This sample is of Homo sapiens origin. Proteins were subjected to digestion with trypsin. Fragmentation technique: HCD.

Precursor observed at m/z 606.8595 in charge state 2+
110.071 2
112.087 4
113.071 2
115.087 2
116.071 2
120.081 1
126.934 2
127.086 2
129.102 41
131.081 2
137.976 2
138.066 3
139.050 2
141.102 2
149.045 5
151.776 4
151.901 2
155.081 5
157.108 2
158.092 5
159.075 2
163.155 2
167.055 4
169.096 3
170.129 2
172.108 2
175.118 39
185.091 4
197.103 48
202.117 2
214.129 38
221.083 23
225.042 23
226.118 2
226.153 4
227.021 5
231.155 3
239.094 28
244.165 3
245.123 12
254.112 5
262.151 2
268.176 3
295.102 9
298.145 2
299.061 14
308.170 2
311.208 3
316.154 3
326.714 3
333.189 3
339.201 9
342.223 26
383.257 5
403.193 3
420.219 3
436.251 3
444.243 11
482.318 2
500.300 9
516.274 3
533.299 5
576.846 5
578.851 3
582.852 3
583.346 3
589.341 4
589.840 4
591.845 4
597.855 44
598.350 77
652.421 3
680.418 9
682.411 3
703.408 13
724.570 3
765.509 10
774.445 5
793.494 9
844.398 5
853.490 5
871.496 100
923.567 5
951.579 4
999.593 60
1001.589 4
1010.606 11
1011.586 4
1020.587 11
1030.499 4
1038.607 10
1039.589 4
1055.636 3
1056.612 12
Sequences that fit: {"GRKPAGLISASR": "secure"}
Modifications: none
Molecular formula: C51H93N19O15
Precursor error: -4.5 ppm
Intensity explained: 66%
Bonds covered: 9 of 11
Species: Homo sapiens
Identified fragments: 112.087: R-NH3 immonium, 131.081: internal-SA-CO, 141.102: internal-PA-CO, 157.108: y1-H2O, 158.092: y1-NH3, 159.075: internal-SA, 169.096: internal-PA, 175.118: y1, 197.103: b2-NH3, 214.129: b2, 226.118: internal-PAG, 226.153: internal-KP, 245.123: y2-NH3, 262.151: y2, 333.189: y3, 339.201: internal-PAGL, 342.223: b3, 403.193: y4-NH3, 420.219: y4, 436.251: y9²⁺, 500.300: y10²⁺, 516.274: y5-NH3, 533.299: y5, 597.855: p-H2O²⁺, 598.350: p-NH3²⁺, 652.421: a7, 680.418: b7, 703.408: y7, 765.509: a8, 774.445: y8, 793.494: b8, 853.490: y9-H2O, 871.496: y9, 951.579: b10, 999.593: y10, 1010.606: a11, 1020.587: b11-H2O, 1038.607: b11